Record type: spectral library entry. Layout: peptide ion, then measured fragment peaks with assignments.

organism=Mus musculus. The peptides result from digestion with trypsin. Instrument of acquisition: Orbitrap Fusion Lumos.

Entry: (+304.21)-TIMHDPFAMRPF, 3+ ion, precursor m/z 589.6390
mz 110.071 intensity 55 [imm. H]
mz 120.080 intensity 12 [imm. F]
mz 136.075 intensity 6
mz 175.119 intensity 6
mz 201.087 intensity 25
mz 217.133 intensity 9
mz 230.170 intensity 13
mz 231.112 intensity 6
mz 245.128 intensity 6 [y2-H2O]
mz 253.093 intensity 16 [internal HD]
mz 263.139 intensity 10 [y2]
mz 302.149 intensity 9
mz 305.214 intensity 17 [intact tag]
mz 316.165 intensity 13 [internal PFA]
mz 323.224 intensity 5
mz 330.144 intensity 10
mz 385.726 intensity 6
mz 388.287 intensity 7
mz 406.261 intensity 29 [b1]
mz 418.298 intensity 16
mz 420.241 intensity 9
mz 433.272 intensity 5
mz 451.319 intensity 41
mz 452.282 intensity 19
mz 489.335 intensity 6
mz 491.350 intensity 7 [a2]
mz 501.335 intensity 8 [b2-H2O]
mz 508.341 intensity 5
mz 519.345 intensity 47 [b2]
mz 546.357 intensity 14
mz 561.346 intensity 9
mz 564.403 intensity 11
mz 580.362 intensity 9
mz 586.280 intensity 7
mz 586.424 intensity 30
mz 595.372 intensity 6
mz 603.306 intensity 14 [internal PFAMR]
mz 621.316 intensity 19 [y5]
mz 622.391 intensity 7 [a3]
mz 650.386 intensity 59 [b3]
mz 661.383 intensity 7
mz 662.368 intensity 11
mz 665.451 intensity 6
mz 683.476 intensity 8
mz 692.426 intensity 9
mz 702.426 intensity 6
mz 718.369 intensity 11
mz 761.446 intensity 14
mz 762.502 intensity 10
mz 768.385 intensity 19 [y6]
mz 771.446 intensity 22
mz 775.453 intensity 9
mz 780.477 intensity 5
mz 789.457 intensity 13
mz 860.494 intensity 7
mz 865.437 intensity 100 [y7]
mz 874.527 intensity 6
mz 902.471 intensity 16 [b5]
mz 980.462 intensity 8 [y8]
mz 1006.470 intensity 14
mz 1023.494 intensity 13
mz 1023.572 intensity 7
mz 1177.675 intensity 22
mz 1178.615 intensity 6
Confidence: 99%

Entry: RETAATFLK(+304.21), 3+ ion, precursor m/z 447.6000
mz 110.071 intensity 22
mz 112.087 intensity 5 [imm. R-NH3]
mz 120.080 intensity 91 [imm. F]
mz 136.075 intensity 10
mz 149.023 intensity 12
mz 157.108 intensity 4
mz 158.092 intensity 8
mz 175.119 intensity 28
mz 221.128 intensity 4
mz 230.170 intensity 19
mz 232.176 intensity 5
mz 233.164 intensity 3
mz 241.129 intensity 8
mz 269.124 intensity 5 [b2-NH3]
mz 288.202 intensity 4
mz 303.203 intensity 4
mz 304.230 intensity 5
mz 305.214 intensity 48 [intact tag]
mz 321.209 intensity 3
mz 322.241 intensity 3
mz 323.224 intensity 11
mz 334.240 intensity 7
mz 348.256 intensity 24
mz 361.179 intensity 5
mz 362.235 intensity 20
mz 376.251 intensity 58
mz 376.287 intensity 11
mz 387.198 intensity 6 [b3]
mz 388.287 intensity 9
mz 404.282 intensity 12
mz 406.262 intensity 7
mz 418.295 intensity 14
mz 420.241 intensity 16
mz 430.240 intensity 9 [a4]
mz 451.319 intensity 100 [y1]
mz 458.235 intensity 16 [b4]
mz 472.323 intensity 4
mz 473.326 intensity 9
mz 474.328 intensity 9
mz 501.277 intensity 18 [a5]
mz 512.246 intensity 3 [b5-NH3]
mz 519.344 intensity 4
mz 529.272 intensity 20 [b5]
mz 533.325 intensity 3
mz 534.327 intensity 4
mz 535.329 intensity 5
mz 558.299 intensity 7
mz 564.403 intensity 19 [y2]
mz 585.297 intensity 6
mz 586.293 intensity 17
mz 595.282 intensity 3
mz 602.324 intensity 24 [a6]
mz 612.309 intensity 37 [b6-H2O]
mz 630.319 intensity 27 [b6]
mz 705.366 intensity 5
mz 719.413 intensity 5
mz 732.364 intensity 7
mz 733.429 intensity 4
mz 735.436 intensity 7
mz 736.437 intensity 20
mz 738.443 intensity 20
mz 749.392 intensity 43 [a7]
mz 777.387 intensity 11 [b7]
mz 893.565 intensity 9
Confidence: 99%

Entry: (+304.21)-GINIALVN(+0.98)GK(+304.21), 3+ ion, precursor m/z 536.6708
mz 110.071 intensity 1
mz 120.080 intensity 2
mz 136.075 intensity 2
mz 185.128 intensity 1 [internal IA]
mz 185.164 intensity 3
mz 230.170 intensity 6
mz 232.176 intensity 1
mz 299.061 intensity 2
mz 300.061 intensity 2
mz 305.214 intensity 6 [intact tag]
mz 362.235 intensity 7 [b1]
mz 388.288 intensity 2
mz 404.282 intensity 2
mz 418.298 intensity 2
mz 447.325 intensity 2 [a2]
mz 451.319 intensity 14 [y1]
mz 475.319 intensity 14 [b2]
mz 505.328 intensity 1
mz 508.341 intensity 22 [y2]
mz 561.367 intensity 3 [a3]
mz 564.403 intensity 4
mz 574.388 intensity 7
mz 588.359 intensity 1
mz 589.362 intensity 100 [b3]
mz 605.357 intensity 4 [y3-H2O]
mz 606.341 intensity 2 [y3-NH3]
mz 623.367 intensity 51 [y3]
mz 674.451 intensity 9 [a4]
mz 687.471 intensity 3
mz 702.446 intensity 42 [b4]
mz 704.425 intensity 2 [y4-H2O]
mz 722.436 intensity 13 [y4]
mz 745.488 intensity 2 [a5]
mz 756.456 intensity 1 [b5-NH3]
mz 773.483 intensity 47 [b5]
mz 816.512 intensity 2
mz 835.519 intensity 3 [y5]
mz 858.572 intensity 1 [a6]
mz 886.566 intensity 8 [b6]
mz 917.579 intensity 2
mz 1297.709 intensity 9
mz 1325.708 intensity 1
mz 1451.828 intensity 8
mz 1608.547 intensity 2
Confidence: 99%